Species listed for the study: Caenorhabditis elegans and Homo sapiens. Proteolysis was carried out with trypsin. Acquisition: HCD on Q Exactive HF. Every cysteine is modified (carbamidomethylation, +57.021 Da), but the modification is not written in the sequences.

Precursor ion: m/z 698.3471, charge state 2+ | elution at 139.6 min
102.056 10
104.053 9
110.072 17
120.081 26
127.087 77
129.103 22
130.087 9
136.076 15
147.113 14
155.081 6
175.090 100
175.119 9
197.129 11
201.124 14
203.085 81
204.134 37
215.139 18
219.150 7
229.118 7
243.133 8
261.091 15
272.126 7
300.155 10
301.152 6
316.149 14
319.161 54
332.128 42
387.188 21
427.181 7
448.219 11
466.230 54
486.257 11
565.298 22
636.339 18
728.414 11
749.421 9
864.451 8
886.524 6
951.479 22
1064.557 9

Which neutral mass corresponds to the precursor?
Using (m/z − 1.00728) × 2, the mass is 1394.680 Da.

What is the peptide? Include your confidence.
AMELSDLAVFN[Deamidated]GK - secure

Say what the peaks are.
147.11 -> y1, 204.13 -> y2, 319.16 -> y3, 466.23 -> y4, 565.30 -> y5, 636.34 -> y6, 749.42 -> y7, 864.45 -> y8, 951.48 -> y9, 1064.56 -> y10, 203.09 -> b2, 332.13 -> b3, 129.10 -> y1-H2O, 130.09 -> y1-NH3, 301.15 -> y3-H2O, 448.22 -> y4-H2O, 175.09 -> a2, 201.12 -> LS internal, 215.14 -> EL-CO internal, 229.12 -> DL internal, 243.13 -> EL internal, 261.09 -> ME internal, 300.16 -> DLA internal, 316.15 -> LSD internal, 387.19 -> SDLA internal, 102.06 -> E immonium, 104.05 -> M immonium, 120.08 -> F immonium